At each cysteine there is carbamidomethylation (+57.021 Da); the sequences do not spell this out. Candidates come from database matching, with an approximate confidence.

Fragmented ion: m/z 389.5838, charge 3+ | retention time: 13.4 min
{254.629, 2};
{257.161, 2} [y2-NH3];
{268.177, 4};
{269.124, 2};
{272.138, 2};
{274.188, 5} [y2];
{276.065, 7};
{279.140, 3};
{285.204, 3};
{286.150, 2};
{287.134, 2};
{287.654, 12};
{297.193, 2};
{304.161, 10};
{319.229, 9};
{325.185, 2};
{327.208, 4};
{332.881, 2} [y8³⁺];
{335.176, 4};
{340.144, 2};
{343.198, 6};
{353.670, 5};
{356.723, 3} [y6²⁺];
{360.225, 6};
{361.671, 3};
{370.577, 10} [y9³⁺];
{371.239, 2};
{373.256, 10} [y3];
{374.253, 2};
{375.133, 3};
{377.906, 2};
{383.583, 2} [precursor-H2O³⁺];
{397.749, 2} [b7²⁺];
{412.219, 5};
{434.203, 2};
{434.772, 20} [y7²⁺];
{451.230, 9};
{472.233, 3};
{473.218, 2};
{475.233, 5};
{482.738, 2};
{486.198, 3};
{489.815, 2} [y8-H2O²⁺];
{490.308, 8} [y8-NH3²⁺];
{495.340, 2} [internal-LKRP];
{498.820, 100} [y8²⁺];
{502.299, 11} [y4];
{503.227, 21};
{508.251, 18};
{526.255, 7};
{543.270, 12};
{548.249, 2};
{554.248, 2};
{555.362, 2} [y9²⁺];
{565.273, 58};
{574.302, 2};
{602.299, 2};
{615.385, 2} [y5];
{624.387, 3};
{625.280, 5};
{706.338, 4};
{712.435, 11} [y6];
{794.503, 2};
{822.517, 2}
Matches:
- GLKRPIEVVR | 99%
Modified residues: none
Elemental formula: C52H95N17O13
Calculated monoisotopic mass: 1165.7295 Da
Error: +0.0 ppm
Bonds covered: 8 of 9
From protein: Uncharacterized protein (MXAN_7390, Q1CVS6)
Measured neutral mass: 1165.730 Da
Residues whose order the peaks leave open: V9-R10
Further peaks fit a co-eluting peptide: KVDCVGGFER, charge 3, m/z 389.53; its peaks: y2 304.161, b3 343.198, y3 451.230, b4 503.227, y4 508.251, y5 565.273, b5 602.299

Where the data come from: Material from Myxococcus xanthus DK 1622 was analysed. Conditions of this sample: strain: DK1622 background; material: cells. Proteins were subjected to digestion with trypsin. Instrument: Orbitrap Exploris 480, HCD.